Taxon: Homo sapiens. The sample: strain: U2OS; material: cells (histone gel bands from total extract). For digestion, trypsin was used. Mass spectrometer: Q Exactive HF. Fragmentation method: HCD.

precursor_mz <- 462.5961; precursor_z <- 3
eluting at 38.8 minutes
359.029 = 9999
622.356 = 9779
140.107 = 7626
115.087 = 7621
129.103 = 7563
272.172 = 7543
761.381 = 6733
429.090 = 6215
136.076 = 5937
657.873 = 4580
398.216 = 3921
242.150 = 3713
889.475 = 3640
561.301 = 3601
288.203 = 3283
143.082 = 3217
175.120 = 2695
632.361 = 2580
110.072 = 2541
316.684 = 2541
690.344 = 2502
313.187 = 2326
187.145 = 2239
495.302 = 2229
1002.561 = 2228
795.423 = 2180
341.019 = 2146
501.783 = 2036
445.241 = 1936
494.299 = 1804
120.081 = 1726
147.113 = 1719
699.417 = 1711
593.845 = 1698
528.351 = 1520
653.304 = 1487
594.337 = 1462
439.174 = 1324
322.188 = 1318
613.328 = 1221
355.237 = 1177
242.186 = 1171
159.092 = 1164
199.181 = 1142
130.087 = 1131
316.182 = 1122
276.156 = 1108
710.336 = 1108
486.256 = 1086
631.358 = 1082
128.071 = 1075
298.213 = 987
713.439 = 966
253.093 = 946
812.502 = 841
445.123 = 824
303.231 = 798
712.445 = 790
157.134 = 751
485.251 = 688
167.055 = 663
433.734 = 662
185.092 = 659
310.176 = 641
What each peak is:
y1 +R 175.120
y2 +I 288.203
y5 +GSE 561.301
y6 +E 690.344
y7 +A 761.381
y8 +K 889.475
y8++ 445.241
y9 +L 1002.561
y9++ 501.783
y10++ +K(prop) 593.845
y11++ +G 622.356
y12++ +A 657.873
b2 +AA 143.082
a2 115.087
internal AGK(prop) 313.187
internal GK(prop)L 355.237
Matches:
1) AAGK(prop)LKAEGSEIR 90%
Chemical formula: C59H104N18O20
Precursor error: -0.7 ppm
Intensity explained: 36%
Bonds covered: 10 of 12
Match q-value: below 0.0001
From protein: Protein disulfide-isomerase (P4HB, P07237)
Protein's organism: Homo sapiens
Measured neutral mass: 1384.766 Da